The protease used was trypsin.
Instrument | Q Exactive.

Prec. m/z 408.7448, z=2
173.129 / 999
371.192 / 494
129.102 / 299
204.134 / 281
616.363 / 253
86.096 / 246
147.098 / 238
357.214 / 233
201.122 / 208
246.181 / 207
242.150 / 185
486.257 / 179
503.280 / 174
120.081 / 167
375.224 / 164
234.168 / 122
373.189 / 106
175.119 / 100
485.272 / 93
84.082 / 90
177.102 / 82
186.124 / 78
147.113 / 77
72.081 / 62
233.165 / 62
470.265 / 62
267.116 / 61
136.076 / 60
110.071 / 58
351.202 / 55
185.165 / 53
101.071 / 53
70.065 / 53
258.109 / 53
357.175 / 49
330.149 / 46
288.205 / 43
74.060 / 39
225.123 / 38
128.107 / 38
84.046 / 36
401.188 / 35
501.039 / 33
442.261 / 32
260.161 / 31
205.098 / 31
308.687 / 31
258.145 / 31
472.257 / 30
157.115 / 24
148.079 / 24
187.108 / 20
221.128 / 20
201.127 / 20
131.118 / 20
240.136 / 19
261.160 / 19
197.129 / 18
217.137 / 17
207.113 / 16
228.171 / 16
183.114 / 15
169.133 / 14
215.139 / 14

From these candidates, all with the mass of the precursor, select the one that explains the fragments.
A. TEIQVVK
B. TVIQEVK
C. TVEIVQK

Option B, TVIQEVK. Totals of matched b and y ions: 2 for A, 8 for B and 4 for C.

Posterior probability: 98%
Marked peaks: immonium V 72.081, a1 74.060, immonium K-NH3 84.082, immonium L/I 86.096, immonium Q 101.071, y1-H2O 129.102, y1 147.113, a2 173.129, b2-H2O 183.114, b2 201.122, y2-H2O 228.171, IQ internal 242.150, y2 246.181, QE internal 258.109, y5++ 308.687, QEV internal 357.175, y3-H2O 357.214, IQE internal 371.192, y3 375.224, b4 442.261, y4-H2O 485.272, y4-NH3 486.257, y4 503.280, y5 616.363